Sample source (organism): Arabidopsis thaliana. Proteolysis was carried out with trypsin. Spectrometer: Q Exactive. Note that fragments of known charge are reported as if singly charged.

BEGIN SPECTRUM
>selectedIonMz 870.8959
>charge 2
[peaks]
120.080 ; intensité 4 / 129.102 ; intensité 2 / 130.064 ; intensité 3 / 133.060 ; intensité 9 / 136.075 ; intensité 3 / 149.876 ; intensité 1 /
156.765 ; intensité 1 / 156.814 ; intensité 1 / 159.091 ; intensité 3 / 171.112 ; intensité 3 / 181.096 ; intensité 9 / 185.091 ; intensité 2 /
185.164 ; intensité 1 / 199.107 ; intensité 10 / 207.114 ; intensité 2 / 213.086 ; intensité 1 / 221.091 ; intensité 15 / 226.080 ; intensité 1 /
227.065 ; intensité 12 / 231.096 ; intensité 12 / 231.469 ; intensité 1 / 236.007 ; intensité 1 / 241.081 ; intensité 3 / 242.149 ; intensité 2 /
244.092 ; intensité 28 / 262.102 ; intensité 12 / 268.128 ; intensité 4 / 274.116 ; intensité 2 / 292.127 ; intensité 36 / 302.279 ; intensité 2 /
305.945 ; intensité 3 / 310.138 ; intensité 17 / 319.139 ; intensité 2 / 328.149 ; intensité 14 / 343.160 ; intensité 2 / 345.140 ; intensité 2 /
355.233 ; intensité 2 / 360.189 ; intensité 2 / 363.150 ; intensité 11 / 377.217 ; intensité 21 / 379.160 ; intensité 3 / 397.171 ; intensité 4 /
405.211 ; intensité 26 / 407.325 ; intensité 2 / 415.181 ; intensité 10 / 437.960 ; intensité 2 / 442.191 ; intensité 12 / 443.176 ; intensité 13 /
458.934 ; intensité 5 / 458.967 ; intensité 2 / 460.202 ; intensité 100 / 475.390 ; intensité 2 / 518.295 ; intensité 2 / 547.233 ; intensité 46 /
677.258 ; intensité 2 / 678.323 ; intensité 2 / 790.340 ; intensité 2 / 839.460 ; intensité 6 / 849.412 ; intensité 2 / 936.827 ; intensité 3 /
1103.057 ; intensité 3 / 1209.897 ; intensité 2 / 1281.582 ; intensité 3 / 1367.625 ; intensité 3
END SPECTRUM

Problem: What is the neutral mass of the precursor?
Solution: Multiplying (m/z − 1.00728) by 2 gives a neutral mass of 1739.777 Da.

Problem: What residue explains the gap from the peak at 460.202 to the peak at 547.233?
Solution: The separation is 87.031, consistent with serine (S) at residue mass 87.032.

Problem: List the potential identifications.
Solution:
  YGAIIGDFNGWSPTEN - confident

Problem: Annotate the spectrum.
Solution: 120.080: immonium F, 133.060: y1, 136.075: immonium Y, 159.091: immonium W, 171.112: int. IG, 181.096: int. PT-H2O, 185.091: int. SP, 199.107: int. PT, 213.086: int. TE-H2O, 221.091: b2, 231.096: int. TE, 242.149: int. GAI, 244.092: y2-H2O, 262.102: y2, 274.116: b3-H2O, 292.127: b3, 310.138: int. PTE-H2O, 319.139: int. FNG, 328.149: int. PTE, 345.140: y3-H2O, 355.233: int. GAII, 363.150: y3, 377.217: a4, 405.211: b4, 415.181: int. SPTE, 442.191: y4-H2O, 443.176: y4-NH3, 460.202: y4, 518.295: b5, 547.233: y5, 790.340: y7, 1281.582: b12

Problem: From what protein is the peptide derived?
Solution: 1,4-alpha-glucan-branching enzyme 3, chloroplastic/amyloplastic (SBE3, D2WL32), residues 141 to 156 (shared; other genes: 3).